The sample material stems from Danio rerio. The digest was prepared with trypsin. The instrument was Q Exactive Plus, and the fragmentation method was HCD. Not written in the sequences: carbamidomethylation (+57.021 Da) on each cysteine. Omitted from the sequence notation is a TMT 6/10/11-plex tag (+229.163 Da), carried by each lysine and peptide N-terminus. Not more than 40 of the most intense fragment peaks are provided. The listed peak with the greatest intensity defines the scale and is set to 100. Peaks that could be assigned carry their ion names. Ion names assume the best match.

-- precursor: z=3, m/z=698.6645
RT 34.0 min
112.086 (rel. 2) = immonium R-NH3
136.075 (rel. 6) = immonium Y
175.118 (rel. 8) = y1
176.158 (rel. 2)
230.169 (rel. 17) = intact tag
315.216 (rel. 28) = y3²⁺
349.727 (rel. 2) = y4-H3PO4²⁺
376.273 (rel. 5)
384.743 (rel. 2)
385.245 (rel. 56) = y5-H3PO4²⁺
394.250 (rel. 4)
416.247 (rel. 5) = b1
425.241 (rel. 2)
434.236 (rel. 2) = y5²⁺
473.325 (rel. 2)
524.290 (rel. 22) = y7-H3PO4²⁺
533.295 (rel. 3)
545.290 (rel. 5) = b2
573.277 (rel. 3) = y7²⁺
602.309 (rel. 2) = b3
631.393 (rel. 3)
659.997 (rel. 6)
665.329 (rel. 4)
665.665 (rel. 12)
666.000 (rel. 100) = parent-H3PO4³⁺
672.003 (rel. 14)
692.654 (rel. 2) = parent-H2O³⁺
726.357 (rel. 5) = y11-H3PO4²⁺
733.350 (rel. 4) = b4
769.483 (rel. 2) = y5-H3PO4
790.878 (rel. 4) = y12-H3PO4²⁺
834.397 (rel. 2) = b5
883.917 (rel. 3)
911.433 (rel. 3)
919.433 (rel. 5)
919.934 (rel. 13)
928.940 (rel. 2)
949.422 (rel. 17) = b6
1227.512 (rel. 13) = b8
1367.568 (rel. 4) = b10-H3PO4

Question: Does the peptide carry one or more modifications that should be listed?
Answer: Yes, this peptide carries phosphorylation on S10.

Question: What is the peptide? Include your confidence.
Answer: WEGMTDYDAS[Phospho]PKR, confident, 99%

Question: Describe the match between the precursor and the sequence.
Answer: Against the calculated m/z of 698.6638, the error is +1.0 ppm.

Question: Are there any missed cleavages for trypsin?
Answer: 1 skipped, after K12.